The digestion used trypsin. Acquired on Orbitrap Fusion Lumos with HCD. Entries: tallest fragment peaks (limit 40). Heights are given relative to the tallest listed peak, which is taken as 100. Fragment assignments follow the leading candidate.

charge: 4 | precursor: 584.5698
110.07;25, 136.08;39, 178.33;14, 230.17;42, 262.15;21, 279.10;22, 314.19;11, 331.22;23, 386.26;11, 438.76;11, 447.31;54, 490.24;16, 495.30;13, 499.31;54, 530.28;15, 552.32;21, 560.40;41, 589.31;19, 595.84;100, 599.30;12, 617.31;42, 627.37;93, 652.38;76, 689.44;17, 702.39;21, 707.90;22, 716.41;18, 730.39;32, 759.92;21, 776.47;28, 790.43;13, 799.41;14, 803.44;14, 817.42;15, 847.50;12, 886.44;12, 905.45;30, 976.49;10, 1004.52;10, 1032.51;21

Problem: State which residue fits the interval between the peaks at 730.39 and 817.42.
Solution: Peak-to-peak difference 87.03; matches serine (S), residue mass 87.03.

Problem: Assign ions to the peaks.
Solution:
262.15 → y2 +SR
438.76 → y5^2 +QK[TMT6plex]E
495.30 → y6^2 +L
552.32 → y7^2 +N
595.84 → y8^2 +S
652.38 → y9^2 +L
716.41 → y10^2 +Q
759.92 → y11^2 +S
803.44 → y12^2 +S
530.28 → b4
617.31 → b5 +S
730.39 → b6 +L
817.42 → b7 +S
1032.51 → b9 +SQ
707.90 → y10-NH3^2
599.30 → b5-H2O
799.41 → b7-H2O
886.44 → b8-H2O
589.31 → a5
702.39 → a6
1004.52 → a9
230.17 → intact tag

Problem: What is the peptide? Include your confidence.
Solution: {"MRIESLSSQLSNLQK[TMT6plex]ESR": 0.99}

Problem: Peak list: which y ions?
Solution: y2, y5, y6, y7, y8, y9, y10, y11 and y12.

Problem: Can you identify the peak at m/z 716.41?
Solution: It is y10^2 at m/z 716.41: the last 10 residues (QLSNLQKESR), charge 2+.

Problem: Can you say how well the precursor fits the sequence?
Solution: Since the calculated m/z is 584.5705, the error works out to -1.2 ppm.